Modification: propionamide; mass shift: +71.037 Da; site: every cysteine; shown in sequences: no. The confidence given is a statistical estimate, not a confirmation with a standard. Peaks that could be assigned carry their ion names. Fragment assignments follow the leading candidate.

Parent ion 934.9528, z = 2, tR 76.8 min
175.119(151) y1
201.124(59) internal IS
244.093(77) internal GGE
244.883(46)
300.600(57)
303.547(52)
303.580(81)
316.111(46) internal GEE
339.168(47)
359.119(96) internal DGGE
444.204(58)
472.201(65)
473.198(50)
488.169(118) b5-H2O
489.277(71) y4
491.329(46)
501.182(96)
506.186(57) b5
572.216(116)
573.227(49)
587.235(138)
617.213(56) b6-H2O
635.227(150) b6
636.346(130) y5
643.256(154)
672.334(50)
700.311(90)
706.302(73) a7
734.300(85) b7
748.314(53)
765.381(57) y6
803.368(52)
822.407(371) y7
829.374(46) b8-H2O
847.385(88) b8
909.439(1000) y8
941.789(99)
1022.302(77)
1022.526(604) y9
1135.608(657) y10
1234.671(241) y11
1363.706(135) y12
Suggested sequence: FDGGEEVLISGEFNSLR
Reliability: 0.99
Modified residues: none; Theoretical neutral mass: 1867.8952 Da; Mass error: -2.2 ppm; Matched intensity: 75%; Backbone bonds with an ion: 10 of 16; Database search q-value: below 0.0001; Protein match: 2,4-dienoyl-CoA reductase [(3E)-enoyl-CoA-producing], mitochondrial (DECR1, A0A3Q1LNW7); Protein positions: 293-309; Species: Bos taurus; Order not shown by the fragments: F1-E5, N14-L16

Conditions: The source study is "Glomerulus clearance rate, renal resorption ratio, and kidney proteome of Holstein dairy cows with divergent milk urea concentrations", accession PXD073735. This one is from Bos taurus. Sample details: strain: German Holstein; material: kidney cortex and medulla; medium: total mixed ration, 15% crude protein. Enzymatic digestion was performed using trypsin. Note that the instrument was Q Exactive HF.